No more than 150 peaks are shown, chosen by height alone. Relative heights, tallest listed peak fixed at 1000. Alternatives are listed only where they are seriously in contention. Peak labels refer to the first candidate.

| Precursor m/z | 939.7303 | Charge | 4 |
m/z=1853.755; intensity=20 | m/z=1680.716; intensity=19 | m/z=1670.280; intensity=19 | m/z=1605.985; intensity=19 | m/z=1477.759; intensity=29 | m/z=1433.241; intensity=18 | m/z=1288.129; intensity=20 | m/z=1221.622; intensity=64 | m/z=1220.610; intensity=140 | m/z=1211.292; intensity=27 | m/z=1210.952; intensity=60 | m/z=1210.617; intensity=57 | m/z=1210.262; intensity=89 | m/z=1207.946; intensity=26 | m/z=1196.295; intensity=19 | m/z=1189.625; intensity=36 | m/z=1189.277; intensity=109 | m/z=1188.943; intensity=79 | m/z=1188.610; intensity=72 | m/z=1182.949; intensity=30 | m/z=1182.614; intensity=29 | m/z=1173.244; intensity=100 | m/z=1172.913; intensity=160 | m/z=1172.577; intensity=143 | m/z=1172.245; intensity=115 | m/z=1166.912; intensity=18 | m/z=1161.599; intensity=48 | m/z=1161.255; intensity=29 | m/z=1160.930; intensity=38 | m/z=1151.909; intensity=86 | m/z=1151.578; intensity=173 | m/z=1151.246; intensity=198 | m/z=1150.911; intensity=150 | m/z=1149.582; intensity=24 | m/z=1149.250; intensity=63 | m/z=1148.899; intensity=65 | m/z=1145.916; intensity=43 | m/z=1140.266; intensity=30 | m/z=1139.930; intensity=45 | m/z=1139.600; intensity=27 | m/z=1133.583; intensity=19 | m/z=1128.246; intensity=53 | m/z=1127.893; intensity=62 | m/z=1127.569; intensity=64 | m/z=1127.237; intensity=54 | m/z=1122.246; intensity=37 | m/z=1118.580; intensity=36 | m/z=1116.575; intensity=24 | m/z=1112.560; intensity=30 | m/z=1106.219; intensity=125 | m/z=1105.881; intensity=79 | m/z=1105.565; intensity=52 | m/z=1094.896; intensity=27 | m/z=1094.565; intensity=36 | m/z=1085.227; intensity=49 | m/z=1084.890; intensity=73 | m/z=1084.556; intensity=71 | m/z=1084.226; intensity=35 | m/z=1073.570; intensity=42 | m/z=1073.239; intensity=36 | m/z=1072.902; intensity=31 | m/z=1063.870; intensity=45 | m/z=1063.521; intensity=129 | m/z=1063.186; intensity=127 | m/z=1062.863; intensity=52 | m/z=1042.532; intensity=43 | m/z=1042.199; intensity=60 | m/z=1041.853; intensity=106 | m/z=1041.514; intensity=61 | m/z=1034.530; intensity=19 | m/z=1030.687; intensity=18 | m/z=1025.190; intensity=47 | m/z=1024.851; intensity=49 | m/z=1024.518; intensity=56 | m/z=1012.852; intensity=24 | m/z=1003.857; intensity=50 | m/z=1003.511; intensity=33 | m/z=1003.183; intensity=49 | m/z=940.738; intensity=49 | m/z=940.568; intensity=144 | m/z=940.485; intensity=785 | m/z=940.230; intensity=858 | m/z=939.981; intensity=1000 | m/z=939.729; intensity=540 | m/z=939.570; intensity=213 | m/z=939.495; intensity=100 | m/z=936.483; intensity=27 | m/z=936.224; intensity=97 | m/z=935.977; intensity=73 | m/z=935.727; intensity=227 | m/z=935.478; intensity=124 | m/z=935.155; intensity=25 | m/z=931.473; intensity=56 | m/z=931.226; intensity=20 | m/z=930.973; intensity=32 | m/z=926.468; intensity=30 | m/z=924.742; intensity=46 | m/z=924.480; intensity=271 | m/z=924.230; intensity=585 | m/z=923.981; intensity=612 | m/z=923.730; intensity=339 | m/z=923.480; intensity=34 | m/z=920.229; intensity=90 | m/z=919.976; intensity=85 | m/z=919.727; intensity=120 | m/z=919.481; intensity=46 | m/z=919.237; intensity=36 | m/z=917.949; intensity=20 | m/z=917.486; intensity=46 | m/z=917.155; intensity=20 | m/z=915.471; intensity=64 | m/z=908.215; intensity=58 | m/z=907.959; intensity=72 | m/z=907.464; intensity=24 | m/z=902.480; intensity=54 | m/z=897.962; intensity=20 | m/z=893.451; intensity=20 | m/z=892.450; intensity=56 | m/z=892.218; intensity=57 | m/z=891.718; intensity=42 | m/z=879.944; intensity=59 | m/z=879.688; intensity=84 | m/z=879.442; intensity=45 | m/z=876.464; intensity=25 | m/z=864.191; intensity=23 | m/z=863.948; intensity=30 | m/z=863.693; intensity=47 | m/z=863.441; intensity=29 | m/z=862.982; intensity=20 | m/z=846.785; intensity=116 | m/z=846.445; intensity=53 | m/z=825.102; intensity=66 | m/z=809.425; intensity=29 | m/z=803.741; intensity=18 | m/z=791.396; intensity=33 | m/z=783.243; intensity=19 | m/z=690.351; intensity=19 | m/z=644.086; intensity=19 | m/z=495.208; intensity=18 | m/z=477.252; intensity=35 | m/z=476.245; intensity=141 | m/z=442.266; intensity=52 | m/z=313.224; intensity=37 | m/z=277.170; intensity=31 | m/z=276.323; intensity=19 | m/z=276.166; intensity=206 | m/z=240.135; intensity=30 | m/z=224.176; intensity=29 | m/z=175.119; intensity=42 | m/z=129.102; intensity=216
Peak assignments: 175.119 y1 +R, 276.166 y2 +T, 476.245 y4 +AE, 791.396 y7 +SLD, 892.450 y8 +T, 1133.583 y10 +LQ, 1220.610 y11 +S, 1105.565 y19^2+, 846.445 y22^3+ +QAK, 1024.518 y26^3+, 1062.863 y27^3+ +D, 1172.245 y30^3+ +AEK, 313.224 b3 +KLA, 442.266 b4 +E, 1160.930 b30^3+, 224.176 b2-18, 923.730 precursor-64^4+, 935.478 precursor-17^4+, 939.729 precursor^4+, 277.170 y2 13C, 477.252 y4 13C, 846.785 y22^3+ 13C, 893.451 y8 13C, 923.981 precursor-64^4+ 13C, 924.230 precursor-64^4+ 13C2, 924.480 precursor-64^4+ 13C3, 935.727 precursor-17^4+ 13C, 935.977 precursor-17^4+ 13C2, 936.224 precursor-17^4+ 13C3, 939.981 precursor^4+ 13C, 940.230 precursor^4+ 13C2, 940.485 precursor^4+ 13C3, 1024.851 y26^3+ 13C, 1025.190 y26^3+ 13C2, 1161.255 b30^3+ 13C, 1161.599 b30^3+ 13C2, 1172.577 y30^3+ 13C, 1172.913 y30^3+ 13C2, 1173.244 y30^3+ 13C3, 1221.622 y11 13C
Possible sequences:
1. KLAEKDEEM[+15.9949]EQAKRNHLRVVDSLQTSLDAETR	fairly confident
Share of listed intensity explained: 56% | Cleavages seen: 14 of 31 | Protein's organism: Homo sapiens | Neutral mass: 3754.892 Da | Residues whose order the peaks leave open: K1-L2, E7-E10, Q11-K13, R14-D21, L23-Q24, S26-D28, A29-E30

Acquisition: This sample is of Homo sapiens origin. Recorded for this sample: clinical group: histologically normal; time: fetal; material: heart; extract: basic reversed-phase peptide fractionation; method: basic reversed-phase fractionation, LTQ Orbitrap Elite; fraction: 01. Digestion enzyme: trypsin. Fragment ions were generated by HCD.